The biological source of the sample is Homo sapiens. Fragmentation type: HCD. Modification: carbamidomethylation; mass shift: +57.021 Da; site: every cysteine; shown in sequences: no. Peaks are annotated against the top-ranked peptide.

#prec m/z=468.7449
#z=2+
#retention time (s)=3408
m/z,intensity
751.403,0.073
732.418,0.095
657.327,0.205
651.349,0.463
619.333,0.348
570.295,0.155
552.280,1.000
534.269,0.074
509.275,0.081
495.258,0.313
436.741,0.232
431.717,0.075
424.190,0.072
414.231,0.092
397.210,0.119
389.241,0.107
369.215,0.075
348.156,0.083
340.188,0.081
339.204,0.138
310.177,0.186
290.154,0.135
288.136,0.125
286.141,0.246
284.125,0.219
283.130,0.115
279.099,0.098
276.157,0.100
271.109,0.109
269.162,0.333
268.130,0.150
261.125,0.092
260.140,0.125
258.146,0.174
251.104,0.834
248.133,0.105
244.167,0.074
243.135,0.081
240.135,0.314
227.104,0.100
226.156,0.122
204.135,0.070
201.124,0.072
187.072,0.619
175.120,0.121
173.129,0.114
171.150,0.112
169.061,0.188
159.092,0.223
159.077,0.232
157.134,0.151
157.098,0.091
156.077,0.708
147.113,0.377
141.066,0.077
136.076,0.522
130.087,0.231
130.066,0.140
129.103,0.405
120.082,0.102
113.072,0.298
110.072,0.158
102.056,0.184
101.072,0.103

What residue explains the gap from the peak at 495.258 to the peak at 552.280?
Peak-to-peak difference 57.022; matches glycine (G), residue mass 57.021.

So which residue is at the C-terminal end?
Histidine, i.e. H.

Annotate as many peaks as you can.
| m/z | ion |
|---|---|
| 156.077 | y1 +H |
| 269.162 | y2 +L |
| 495.258 | y4 +PE |
| 248.133 | y4^2+ |
| 552.280 | y5 +G |
| 651.349 | y6 +V |
| 187.072 | b2 +EG |
| 286.141 | b3 +V |
| 534.269 | y5-H2O |
| 169.061 | b2-H2O |
| 268.130 | b3-H2O |
| 102.056 | a1 |
| 159.077 | a2 |
| 258.146 | a3 |
| 284.125 | int. GPE |
| 340.188 | int. PEL |
| 397.210 | int. GPEL |
| 110.072 | immonium H |

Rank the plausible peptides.
  EGVVGPELH 0.99

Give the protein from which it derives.
Plectin (PLEC, Q15149), residues 2893 to 2901.

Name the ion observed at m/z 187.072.
m/z 187.072, ion b2, the first 2 residues (EG), charge 1+.

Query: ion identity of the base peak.
At m/z 552.280: y5, corresponding to the last 5 residues (GPELH), charge 1+.

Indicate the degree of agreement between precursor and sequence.
Referenced to the computed m/z of 468.7429, the error is +4.3 ppm.